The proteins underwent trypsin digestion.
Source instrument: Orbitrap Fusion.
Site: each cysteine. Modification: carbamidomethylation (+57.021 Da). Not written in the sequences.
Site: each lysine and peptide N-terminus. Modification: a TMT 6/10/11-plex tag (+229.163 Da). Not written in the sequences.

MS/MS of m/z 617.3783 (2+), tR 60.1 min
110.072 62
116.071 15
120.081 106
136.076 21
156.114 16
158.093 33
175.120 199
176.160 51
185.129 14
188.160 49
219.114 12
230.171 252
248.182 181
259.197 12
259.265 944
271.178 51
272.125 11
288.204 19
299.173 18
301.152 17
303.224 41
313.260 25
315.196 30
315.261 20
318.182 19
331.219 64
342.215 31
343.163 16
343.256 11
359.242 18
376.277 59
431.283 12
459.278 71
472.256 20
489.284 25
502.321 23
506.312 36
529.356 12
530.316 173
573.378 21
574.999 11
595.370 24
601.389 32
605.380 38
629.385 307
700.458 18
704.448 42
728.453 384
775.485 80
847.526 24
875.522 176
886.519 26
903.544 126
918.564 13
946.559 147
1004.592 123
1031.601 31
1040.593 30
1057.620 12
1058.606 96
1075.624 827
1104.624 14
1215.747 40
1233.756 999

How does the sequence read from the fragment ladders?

The precursor appears at m/z 617.3783 with charge 2+; its neutral mass is 1232.742 Da.

y series (read from the C-terminus; start 19.018, water plus a proton):
y1 175.120: +156.102 = R
y2 288.204: +113.084 = L/I
y3 359.242: +71.038 = A
y4 506.312: +147.070 = F
y5 605.380: +99.068 = V
y6 704.448: +99.068 = V
y7 775.485: +71.037 = A
y8 903.544: +128.059 = Q
Last y -> MH+ (whole peptide): 330.21 = T with the terminal +229.16

Beginning at a proton (1.007), read the b ions from the N-terminus:
b1 331.219: +330.212 = T with the terminal +229.16
b2 459.278: +128.059 = Q
b3 530.316: +71.038 = A
b4 629.385: +99.069 = V
b5 728.453: +99.068 = V
b6 875.522: +147.069 = F
b7 946.559: +71.037 = A
How far from the last b ion to MH+ minus water? 269.18 = perhaps L/I + R (order unknown)

TQAVVFAIR matches; calculated mass 1232.744 Da. Telling L from I takes more than these masses.

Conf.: 0.99
Ion assignments: 120.081 is imm. F | 158.093 is y1-NH3 | 175.120 is y1 | 230.171 is intact tag | 271.178 is y2-NH3 | 288.204 is y2 | 299.173 is int QAV | 303.224 is a1 | 318.182 is int VFA | 331.219 is b1 | 342.215 is y3-NH3 | 359.242 is y3 | 431.283 is a2 | 459.278 is b2 | 489.284 is y4-NH3 | 502.321 is a3 | 506.312 is y4 | 530.316 is b3 | 601.389 is a4 | 605.380 is y5 | 629.385 is b4 | 700.458 is a5 | 704.448 is y6 | 728.453 is b5 | 775.485 is y7 | 847.526 is a6 | 875.522 is b6 | 886.519 is y8-NH3 | 903.544 is y8 | 918.564 is a7 | 946.559 is b7 | 1233.756 is precursor